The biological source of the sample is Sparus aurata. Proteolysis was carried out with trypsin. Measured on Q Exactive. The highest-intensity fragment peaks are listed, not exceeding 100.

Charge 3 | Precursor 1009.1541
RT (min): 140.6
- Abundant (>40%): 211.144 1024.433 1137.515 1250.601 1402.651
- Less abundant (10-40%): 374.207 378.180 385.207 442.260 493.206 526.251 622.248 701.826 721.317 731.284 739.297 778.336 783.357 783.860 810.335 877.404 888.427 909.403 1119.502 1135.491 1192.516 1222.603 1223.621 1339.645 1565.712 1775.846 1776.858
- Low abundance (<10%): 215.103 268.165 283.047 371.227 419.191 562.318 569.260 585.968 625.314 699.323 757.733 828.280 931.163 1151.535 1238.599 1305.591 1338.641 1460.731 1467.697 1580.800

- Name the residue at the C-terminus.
  Lysine, i.e. K.

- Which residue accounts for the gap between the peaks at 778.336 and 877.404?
  Gap: 99.068 | Match: valine (V) | Residue mass: 99.068

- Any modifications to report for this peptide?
  Yes, this peptide has carbamidomethylation on C5 and carbamidomethylation on C26.

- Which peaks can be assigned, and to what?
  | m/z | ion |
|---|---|
| 211.144 | int. IP |
| 215.103 | int. VD |
| 268.165 | int. PLG |
| 374.207 | int. PIY |
| 378.180 | y3 |
| 385.207 | int. EVGV |
| 493.206 | y4 |
| 526.251 | int. PLGEE |
| 569.260 | b11++ |
| 622.248 | y5 |
| 625.314 | int. PLGEEV |
| 701.826 | y13++ |
| 721.317 | y6 |
| 739.297 | b7 |
| 778.336 | y7 |
| 783.357 | y14++ |
| 810.335 | b8 |
| 877.404 | y8 |
| 888.427 | y16++ |
| 909.403 | b9 |
| 1024.433 | b10 |
| 1119.502 | b11-H2O |
| 1135.491 | y10 |
| 1137.515 | b11 |
| 1192.516 | y11 |
| 1222.603 | a12 |
| 1250.601 | b12 |
| 1305.591 | y12 |
| 1402.651 | y13 |
| 1460.731 | b14 |
| 1565.712 | y14 |
| 1775.846 | y16 |
| 1776.858 | y16 M+1 |

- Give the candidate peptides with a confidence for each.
  GVHPC[Carbamidomethyl]MGAVDLIPIYPLGEEVGVEDC[Carbamidomethyl]AK [confident, 99%]

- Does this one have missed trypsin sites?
  No site was missed.

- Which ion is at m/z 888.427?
  m/z 888.427: y16++, the last 16 residues (PIYPLGEEVGVEDCAK), charge 2+.

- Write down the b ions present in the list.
  b7, b8, b9, b10, b11, b12 and b14.